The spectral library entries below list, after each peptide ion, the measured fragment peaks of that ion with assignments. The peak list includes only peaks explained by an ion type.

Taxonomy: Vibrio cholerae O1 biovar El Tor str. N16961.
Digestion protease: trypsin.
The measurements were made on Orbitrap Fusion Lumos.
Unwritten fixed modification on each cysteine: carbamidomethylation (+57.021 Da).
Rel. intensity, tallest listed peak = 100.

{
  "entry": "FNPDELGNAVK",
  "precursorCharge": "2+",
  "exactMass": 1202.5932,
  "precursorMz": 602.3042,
  "ions": [[120.081,68,"imm(F)"],[129.102,5,"y1-H2O"],[130.086,4,"y1-NH3"],[147.113,10,"y1"],[185.092,5,"int PD-CO"],[213.087,12,"int PD"],[215.139,5,"int EL-CO"],[234.124,11,"a2"],[243.135,4,"int EL"],[245.093,25,"b2-NH3"],[246.181,5,"y2"],[262.119,35,"b2"],[342.130,12,"int PDE"],[471.749,58,"y9^2"],[488.284,22,"y5"],[626.278,4,"int PDELGN"],[730.410,20,"y7"],[845.436,26,"y8"],[925.464,5,"y9-NH3"],[942.490,100,"y9"]]
}
Reliability: very strong, 99%